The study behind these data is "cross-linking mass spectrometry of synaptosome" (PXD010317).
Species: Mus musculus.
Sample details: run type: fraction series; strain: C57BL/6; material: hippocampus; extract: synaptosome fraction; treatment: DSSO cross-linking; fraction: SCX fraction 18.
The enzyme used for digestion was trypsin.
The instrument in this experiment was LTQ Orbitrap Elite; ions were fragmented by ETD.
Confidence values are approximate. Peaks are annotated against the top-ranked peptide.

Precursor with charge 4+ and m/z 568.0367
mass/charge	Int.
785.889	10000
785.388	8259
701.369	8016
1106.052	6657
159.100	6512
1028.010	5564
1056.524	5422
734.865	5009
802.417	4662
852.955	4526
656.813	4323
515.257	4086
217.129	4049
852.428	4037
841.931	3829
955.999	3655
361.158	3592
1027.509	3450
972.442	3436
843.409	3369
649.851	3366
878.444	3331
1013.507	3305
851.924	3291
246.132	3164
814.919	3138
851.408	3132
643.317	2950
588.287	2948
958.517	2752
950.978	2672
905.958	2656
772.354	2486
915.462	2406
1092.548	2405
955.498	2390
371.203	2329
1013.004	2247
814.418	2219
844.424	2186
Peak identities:
mz,ion
159.100,z1
246.132,z2
361.158,z3
588.287,z5
701.369,z6
802.417,z7
958.517,z8
649.851,z11(2+)
814.418,z14(2+)
878.444,z15(2+)
1027.509,z19(2+)
217.129,c2
371.203,c4
515.257,c6
643.317,c7
772.354,c8
972.442,c10
656.813,c13(2+)
734.865,c14(2+)
785.388,c15(2+)
841.931,c16(2+)
905.958,c17(2+)
955.498,c18(2+)
1013.004,c19(2+)
1056.524,c20(2+)
785.889,c15(2+)+i
814.919,z14(2+)+i
955.999,c18(2+)+i
1013.507,c19(2+)+i
1028.010,z19(2+)+i
Peptide: AQGPSGQEAESPRRTLQVDSR (99%)
Modifications: none; Formula: C91H153N33O35; Calculated mass: 2268.1207 Da; Matched intensity: 78%; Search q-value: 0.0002; From protein: Protein bassoon (Bsn, O88737); Protein positions: 111-131; Taxon: Mus musculus; Measured neutral mass: 2268.118 Da